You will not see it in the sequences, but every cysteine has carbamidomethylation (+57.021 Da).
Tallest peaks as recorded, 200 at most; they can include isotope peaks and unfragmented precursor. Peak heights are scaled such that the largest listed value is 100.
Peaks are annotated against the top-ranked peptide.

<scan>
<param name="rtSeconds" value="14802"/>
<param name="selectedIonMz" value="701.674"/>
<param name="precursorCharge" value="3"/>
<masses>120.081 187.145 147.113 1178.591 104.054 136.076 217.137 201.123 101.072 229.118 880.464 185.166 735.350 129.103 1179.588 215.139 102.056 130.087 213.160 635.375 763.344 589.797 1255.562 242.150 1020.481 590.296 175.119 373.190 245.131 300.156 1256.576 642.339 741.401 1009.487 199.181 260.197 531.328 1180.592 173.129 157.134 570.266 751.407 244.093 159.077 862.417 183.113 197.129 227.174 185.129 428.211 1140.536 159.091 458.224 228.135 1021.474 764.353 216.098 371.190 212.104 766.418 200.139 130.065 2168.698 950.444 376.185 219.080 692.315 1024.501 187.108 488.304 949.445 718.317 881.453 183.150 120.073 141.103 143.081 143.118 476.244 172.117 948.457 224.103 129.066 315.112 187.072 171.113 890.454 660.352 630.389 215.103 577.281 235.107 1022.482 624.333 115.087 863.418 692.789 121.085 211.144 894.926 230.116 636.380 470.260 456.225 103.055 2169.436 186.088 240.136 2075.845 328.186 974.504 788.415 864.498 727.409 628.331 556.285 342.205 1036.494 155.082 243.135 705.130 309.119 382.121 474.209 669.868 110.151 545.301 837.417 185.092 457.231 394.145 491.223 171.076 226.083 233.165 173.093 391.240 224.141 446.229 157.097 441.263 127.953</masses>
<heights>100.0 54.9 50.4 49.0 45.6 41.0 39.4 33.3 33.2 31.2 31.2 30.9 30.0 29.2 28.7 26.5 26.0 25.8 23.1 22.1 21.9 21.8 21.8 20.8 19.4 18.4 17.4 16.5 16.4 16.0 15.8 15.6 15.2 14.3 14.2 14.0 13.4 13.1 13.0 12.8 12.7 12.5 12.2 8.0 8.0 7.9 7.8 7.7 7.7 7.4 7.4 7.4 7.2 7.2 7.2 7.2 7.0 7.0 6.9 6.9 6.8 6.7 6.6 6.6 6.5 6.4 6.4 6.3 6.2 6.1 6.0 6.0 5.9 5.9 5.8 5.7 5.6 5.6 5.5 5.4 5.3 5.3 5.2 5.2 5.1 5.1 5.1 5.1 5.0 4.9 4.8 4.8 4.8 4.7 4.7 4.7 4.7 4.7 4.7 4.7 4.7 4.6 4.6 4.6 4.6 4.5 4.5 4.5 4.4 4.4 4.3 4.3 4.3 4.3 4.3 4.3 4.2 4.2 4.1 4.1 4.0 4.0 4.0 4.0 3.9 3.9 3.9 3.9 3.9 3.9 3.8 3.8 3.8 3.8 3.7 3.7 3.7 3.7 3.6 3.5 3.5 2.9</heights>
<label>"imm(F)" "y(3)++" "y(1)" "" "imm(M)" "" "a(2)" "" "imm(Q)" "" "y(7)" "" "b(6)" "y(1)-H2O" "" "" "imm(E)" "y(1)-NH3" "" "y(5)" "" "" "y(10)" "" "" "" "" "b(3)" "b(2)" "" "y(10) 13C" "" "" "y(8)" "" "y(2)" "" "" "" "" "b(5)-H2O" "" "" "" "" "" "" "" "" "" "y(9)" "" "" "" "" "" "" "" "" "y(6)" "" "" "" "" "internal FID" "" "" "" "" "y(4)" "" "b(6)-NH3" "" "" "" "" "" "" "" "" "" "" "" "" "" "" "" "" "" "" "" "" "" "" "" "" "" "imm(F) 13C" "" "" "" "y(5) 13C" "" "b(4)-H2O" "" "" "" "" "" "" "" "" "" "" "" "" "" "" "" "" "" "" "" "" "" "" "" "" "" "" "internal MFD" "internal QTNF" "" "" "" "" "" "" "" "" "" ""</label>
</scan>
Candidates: {"MIQTNFIDMENMFDLLK": "very high"}
Molecular formula: C93H147N21O28S3
Calculated monoisotopic mass: 2101.9887 Da
Bond coverage: 13 of 16
Taxon: Homo sapiens
Order taken from the database: M1-I2, T4-F6

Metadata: Sample: Homo sapiens. Experimental condition: material: cell line; strain: IGROV1. The enzyme used for digestion was trypsin. The fragmentation method was HCD.